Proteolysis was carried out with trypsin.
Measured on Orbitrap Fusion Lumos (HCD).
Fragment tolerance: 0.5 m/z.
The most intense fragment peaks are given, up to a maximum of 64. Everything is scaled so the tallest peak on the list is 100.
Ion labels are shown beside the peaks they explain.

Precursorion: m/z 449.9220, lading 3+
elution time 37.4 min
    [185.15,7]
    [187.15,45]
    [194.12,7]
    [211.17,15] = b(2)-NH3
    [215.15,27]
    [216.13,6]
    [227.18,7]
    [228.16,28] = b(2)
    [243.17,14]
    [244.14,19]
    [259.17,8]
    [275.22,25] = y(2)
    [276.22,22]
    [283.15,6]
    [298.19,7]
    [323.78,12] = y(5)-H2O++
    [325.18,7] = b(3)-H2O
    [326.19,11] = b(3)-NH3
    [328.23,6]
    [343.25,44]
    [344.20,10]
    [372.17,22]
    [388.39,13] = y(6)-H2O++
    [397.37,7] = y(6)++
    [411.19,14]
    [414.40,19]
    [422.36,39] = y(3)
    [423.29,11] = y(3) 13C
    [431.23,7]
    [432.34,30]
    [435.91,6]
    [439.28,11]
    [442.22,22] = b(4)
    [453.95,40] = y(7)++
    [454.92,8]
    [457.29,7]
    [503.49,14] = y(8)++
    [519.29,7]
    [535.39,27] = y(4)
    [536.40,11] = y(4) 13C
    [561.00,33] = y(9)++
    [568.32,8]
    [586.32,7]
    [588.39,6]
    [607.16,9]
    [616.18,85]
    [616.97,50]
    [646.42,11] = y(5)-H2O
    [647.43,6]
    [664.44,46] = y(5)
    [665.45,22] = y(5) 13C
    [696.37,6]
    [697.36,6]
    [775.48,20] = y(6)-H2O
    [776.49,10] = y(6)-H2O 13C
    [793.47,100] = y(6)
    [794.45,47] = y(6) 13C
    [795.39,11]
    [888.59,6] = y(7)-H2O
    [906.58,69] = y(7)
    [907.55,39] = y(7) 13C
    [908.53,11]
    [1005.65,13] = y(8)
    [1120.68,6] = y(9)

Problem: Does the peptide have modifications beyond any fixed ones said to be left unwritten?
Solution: No, nothing to report.

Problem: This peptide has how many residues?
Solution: It contains 11 residues.

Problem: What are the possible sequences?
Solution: VQDVIEELFKK (almost certain)

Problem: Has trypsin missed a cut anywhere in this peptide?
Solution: 1 altogether: after K10.

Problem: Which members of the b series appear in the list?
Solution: b2 and b4.